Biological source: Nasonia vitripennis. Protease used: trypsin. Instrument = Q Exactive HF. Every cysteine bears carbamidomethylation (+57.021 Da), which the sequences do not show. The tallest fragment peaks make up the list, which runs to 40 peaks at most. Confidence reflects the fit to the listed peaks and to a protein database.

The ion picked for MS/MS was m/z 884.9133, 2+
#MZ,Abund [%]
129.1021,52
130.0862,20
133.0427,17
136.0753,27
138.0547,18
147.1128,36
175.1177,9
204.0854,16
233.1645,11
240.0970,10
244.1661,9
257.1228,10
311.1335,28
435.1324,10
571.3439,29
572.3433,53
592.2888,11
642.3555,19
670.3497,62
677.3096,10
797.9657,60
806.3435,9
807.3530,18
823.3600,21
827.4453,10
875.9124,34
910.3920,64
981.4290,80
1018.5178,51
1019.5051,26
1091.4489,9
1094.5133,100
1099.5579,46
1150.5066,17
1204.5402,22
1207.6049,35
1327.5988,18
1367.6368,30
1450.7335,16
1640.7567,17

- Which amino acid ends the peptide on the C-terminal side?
  K, lysine.

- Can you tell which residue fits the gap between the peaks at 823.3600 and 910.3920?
  Between the peaks lies a gap of 87.0320, matching serine (S), for which the residue mass is 87.0320.

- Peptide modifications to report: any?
  Modifications to report: none.

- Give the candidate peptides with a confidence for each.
  VSNTCILASCASDGSVK (0.99)

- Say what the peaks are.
  129.1021,y1-H2O+
130.0862,y1-NH3+
133.0427,imm(C(cam))
147.1128,y1+
592.2888,y6+
823.3600,y8+
875.9124,precursor-H2O++
910.3920,y9+
981.4290,y10+
1094.5133,y11+
1207.6049,y12+
1367.6368,y13+